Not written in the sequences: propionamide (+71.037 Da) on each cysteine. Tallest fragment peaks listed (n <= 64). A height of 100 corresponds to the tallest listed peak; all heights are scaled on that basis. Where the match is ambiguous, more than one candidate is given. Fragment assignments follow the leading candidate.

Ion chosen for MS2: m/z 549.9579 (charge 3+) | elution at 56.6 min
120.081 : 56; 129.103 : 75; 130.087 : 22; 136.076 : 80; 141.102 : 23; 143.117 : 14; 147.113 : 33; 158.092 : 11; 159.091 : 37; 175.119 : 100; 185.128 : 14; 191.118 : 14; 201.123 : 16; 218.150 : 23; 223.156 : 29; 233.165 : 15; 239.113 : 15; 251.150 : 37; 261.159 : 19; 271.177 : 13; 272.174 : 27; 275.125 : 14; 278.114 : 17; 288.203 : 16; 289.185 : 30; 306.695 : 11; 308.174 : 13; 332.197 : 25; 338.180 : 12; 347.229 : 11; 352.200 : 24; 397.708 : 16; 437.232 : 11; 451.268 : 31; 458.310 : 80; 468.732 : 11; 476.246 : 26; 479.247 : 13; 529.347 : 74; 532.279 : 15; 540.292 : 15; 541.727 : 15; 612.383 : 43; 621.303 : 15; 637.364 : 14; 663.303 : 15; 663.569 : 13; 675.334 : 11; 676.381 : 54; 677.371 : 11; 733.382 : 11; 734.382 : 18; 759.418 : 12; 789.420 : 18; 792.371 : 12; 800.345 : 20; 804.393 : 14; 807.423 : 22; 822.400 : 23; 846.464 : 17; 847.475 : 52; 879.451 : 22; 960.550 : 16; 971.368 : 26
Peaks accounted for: 175.119: y1+ +R; 288.203: y2+ +L; 458.310: y4+ +GL; 529.347: y5+ +A; 676.381: y6+ +M(+15.99); 352.200: b3+ +ITH; 451.268: b4+ +V; 637.364: b6+ +VS; 158.092: y1-NH3+; 271.177: y2-NH3+; 612.383: y6-CH4SO+; 759.418: y7-CH4SO+; 338.180: int(THV)
Matches:
  ITHVVSSTM(+15.99)M(+15.99)AGLLR, 99%
PTMs: oxidation on M9 and oxidation on M10; Explained intensity: 30%; Cleavages seen: 8 of 14; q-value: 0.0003; From protein: SHC SH2 domain-binding protein 1 (SHCBP1, Q8NEM2); Taxon: Homo sapiens; Precursor neutral mass: 1646.852 Da; Residues the ladder does not order: I1-H3, V5-S6, S7-M9, G12-L13

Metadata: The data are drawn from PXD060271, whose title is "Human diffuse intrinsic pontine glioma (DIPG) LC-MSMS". The sample is from Homo sapiens. Enzyme: trypsin. Spectra were acquired by HCD fragmentation; the instrument was Q Exactive HF.